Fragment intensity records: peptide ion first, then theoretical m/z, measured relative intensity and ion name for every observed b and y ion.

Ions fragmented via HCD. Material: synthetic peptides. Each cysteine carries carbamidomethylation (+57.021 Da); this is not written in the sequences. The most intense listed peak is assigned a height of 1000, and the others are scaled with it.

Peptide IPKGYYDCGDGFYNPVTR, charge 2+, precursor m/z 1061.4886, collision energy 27
    1911.833(104) "y16"
    1783.738(255) "y15"
    1726.717(39) "y14"
    1650.689(60) "b14"
    1563.653(205) "y13"
    1536.646(51) "b13"
    1400.590(183) "y12"
    1373.583(47) "b12"
    1285.563(296) "y11"
    1169.493(237) "b10"
    1125.532(107) "y10"
    1068.511(62) "y9"
    1054.466(19) "b9"
    1004.947(1000) "y17++"
    997.445(73) "b8"
    956.420(471) "y16++"
    953.484(481) "y8"
    896.462(29) "y7"
    837.414(214) "b7"
    749.394(100) "y6"
    722.387(111) "b6"
    586.331(107) "y5"
    559.324(149) "b5"
    472.288(238) "y4"
    396.261(93) "b4"
    339.239(200) "b3"
    276.167(55) "y2"
    211.144(116) "b2"
    175.119(96) "y1"

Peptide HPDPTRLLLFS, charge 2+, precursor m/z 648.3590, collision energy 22
    1158.652(386) "y10"
    1061.599(528) "y9"
    1043.600(50) "b9"
    946.572(520) "y8"
    595.838(399) "b10++"
    579.830(1000) "y10++"
    522.303(209) "b9++"
    350.146(283) "b3"
    253.118(82) "y2"
    235.119(553) "b2"

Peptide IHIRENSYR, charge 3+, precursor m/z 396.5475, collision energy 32
    668.300(80) "y5"
    539.257(57) "y4"
    537.776(587) "y8++"
    469.246(1000) "y7++"
    425.214(53) "y3"
    412.704(155) "y6++"
    338.182(28) "y2"
    251.150(158) "b2"
    175.119(180) "y1"

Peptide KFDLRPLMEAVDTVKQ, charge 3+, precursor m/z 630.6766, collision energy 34
    1001.560(29) "b8"
    881.464(64) "y15++"
    870.520(33) "b7"
    808.429(76) "b14++"
    807.930(42) "y14++"
    758.895(293) "b13++"
    708.371(164) "b12++"
    689.383(27) "y6"
    660.383(32) "b5"
    650.858(87) "b11++"
    601.324(132) "b10++"
    565.805(59) "b9++"
    391.198(36) "b3"
    276.171(31) "b2"
    275.171(117) "y2"
    147.076(1000) "y1"

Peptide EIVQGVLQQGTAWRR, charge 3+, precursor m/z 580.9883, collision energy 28
    1153.621(6) "b11"
    1115.607(3) "y9"
    874.464(2) "y7"
    749.916(609) "y13++"
    746.406(3) "y6"
    700.381(699) "y12++"
    636.352(1000) "y11++"
    626.351(2) "b6"
    607.841(86) "y10++"
    558.307(203) "y9++"
    527.282(4) "b5"
    501.765(65) "y8++"
    470.261(6) "b4"
    437.736(29) "y7++"
    373.706(11) "y6++"
    345.196(3) "y5++"
    342.202(24) "b3"
    294.672(2) "y4++"
    243.134(161) "b2"

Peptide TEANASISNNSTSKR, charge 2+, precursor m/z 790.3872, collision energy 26
    1405.655(19) "b14"
    1349.677(72) "y13"
    1278.640(96) "y12"
    1164.597(205) "y11"
    1093.560(660) "y10"
    1006.528(330) "y9"
    893.444(887) "y8"
    888.406(25) "b9"
    806.411(195) "y7"
    739.863(92) "y14++"
    692.369(80) "y6"
    687.331(68) "b7"
    675.342(1000) "y13++"
    639.823(332) "y12++"
    582.802(71) "y11++"
    578.326(61) "y5"
    574.247(88) "b6"
    547.283(63) "y10++"
    491.294(25) "y4"
    487.215(241) "b5"
    416.178(146) "b4"
    390.246(64) "y3"
    303.214(31) "y2"
    302.135(135) "b3"
    231.098(243) "b2"
    175.119(138) "y1"